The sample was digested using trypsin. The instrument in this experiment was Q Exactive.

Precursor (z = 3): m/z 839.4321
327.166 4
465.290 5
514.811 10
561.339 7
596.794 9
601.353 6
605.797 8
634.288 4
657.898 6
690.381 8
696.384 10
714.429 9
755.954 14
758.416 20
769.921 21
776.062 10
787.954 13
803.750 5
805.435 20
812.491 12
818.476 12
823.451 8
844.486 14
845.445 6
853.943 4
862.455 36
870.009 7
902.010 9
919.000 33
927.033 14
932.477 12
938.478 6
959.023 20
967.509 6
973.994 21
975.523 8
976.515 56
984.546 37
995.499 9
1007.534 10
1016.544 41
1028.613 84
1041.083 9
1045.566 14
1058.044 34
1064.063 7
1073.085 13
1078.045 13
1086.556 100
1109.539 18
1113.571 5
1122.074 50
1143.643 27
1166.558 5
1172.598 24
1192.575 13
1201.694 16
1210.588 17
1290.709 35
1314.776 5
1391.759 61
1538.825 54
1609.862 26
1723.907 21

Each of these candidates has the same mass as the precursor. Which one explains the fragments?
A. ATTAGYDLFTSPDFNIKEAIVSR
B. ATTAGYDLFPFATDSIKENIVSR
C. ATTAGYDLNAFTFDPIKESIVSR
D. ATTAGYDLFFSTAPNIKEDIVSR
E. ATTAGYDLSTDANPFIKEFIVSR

Result: C, ATTAGYDLNAFTFDPIKESIVSR.

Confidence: confident
Fragment matches: y5 at 561.339; y6 +E at 690.381; y7 +K at 818.476; y9 +PI at 1028.613; y9++ at 514.811; y10 +D at 1143.643; y11 +F at 1290.709; y12 +T at 1391.759; y12++ at 696.384; y13 +F at 1538.825; y13++ at 769.921; y14 +A at 1609.862; y14++ at 805.435; y15 +N at 1723.907; y15++ at 862.455; y16++ +L at 919.000; y17++ +D at 976.515; y18++ +Y at 1058.044; y19++ +G at 1086.556; y20++ +A at 1122.074; y21++ +T at 1172.598; y15-NH3++ at 853.943; y17-H2O++ at 967.509; y19-NH3++ at 1078.045; y20-NH3++ at 1113.571; b4-H2O at 327.166